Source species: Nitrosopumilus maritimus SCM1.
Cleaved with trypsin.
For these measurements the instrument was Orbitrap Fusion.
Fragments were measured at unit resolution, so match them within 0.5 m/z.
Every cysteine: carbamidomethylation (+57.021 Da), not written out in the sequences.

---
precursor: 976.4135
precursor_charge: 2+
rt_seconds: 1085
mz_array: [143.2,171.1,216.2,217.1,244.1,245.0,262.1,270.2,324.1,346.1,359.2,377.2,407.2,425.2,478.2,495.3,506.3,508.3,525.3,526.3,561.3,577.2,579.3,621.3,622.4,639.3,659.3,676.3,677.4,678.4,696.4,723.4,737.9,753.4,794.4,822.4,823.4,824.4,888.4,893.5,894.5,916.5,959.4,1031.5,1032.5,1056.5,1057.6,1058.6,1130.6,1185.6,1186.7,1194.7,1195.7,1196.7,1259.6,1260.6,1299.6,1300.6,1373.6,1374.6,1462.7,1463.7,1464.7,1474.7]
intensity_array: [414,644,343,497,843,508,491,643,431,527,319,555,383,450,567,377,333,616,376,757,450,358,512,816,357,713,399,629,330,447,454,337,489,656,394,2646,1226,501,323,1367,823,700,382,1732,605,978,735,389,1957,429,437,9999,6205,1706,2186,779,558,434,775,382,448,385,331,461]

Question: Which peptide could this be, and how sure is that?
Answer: DAHTTLGGYDVENTTDEN, probability 99%

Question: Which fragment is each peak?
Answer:
- y2-18, 244.1
- y2, 262.1
- b3, 324.1
- y3-18, 359.2
- y3, 377.2
- b4-18, 407.2
- b4, 425.2
- y4, 478.2
- b5-18, 508.3
- b5, 526.3
- y5-18, 561.3
- y5, 579.3
- b6-18, 621.3
- b6, 639.3
- y6-17, 676.3
- y6-17 M+1, 677.4
- b7-18, 678.4
- b7, 696.4
- b8, 753.4
- y7, 822.4
- y7 M+1, 823.4
- a9, 888.4
- b9, 916.5
- b10, 1031.5
- b10 M+1, 1032.5
- b11, 1130.6
- b12, 1259.6
- b12 M+1, 1260.6
- b13, 1373.6
- b13 M+1, 1374.6
- b14, 1474.7

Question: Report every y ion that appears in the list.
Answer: y2, y3, y4, y5 and y7.

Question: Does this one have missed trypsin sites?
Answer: Missed cleavages: none.